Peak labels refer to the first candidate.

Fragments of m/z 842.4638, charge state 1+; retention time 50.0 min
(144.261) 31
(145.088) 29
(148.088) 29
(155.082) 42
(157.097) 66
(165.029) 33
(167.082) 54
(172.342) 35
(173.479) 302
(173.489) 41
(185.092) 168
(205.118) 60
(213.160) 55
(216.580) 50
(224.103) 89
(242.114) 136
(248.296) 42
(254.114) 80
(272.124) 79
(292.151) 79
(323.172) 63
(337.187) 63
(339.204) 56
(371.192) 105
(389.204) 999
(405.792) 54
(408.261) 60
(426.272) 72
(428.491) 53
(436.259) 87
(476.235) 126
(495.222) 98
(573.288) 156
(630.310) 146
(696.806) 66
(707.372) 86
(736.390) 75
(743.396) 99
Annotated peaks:
155.082,internal GP
157.097,internal PS-CO
167.082,internal PS-H2O
185.092,internal PS
205.118,y2
213.160,b2
224.103,internal GPS-H2O
242.114,internal GPS
254.114,internal SPS-H2O
272.124,internal SPS
292.151,y3
371.192,y4-H2O
389.204,y4
436.259,b5-H2O
476.235,y5
573.288,y6
630.310,y7
707.372,b8-H2O
743.396,y8
First choice: VLGPSPSSV, 99%
Mods: none | Chemical formula: C37H63N9O13 | Calculated monoisotopic mass: 841.4545 Da | Mass error: +2.4 ppm | Matched intensity: 68% | Species: Homo sapiens | Precursor neutral mass: 841.457 Da

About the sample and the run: Biological source: Homo sapiens. Recorded for this sample: run type: fraction series; strain: SK-N-MC expressing HLA-A*02:01; material: cells; health: Ewing sarcoma; treatment: untreated; extract: HLA class I peptides (bb7.2 immunoprecipitation); fraction: 3. The experiment did not involve protease digestion of the sample. Data were collected on Orbitrap Fusion.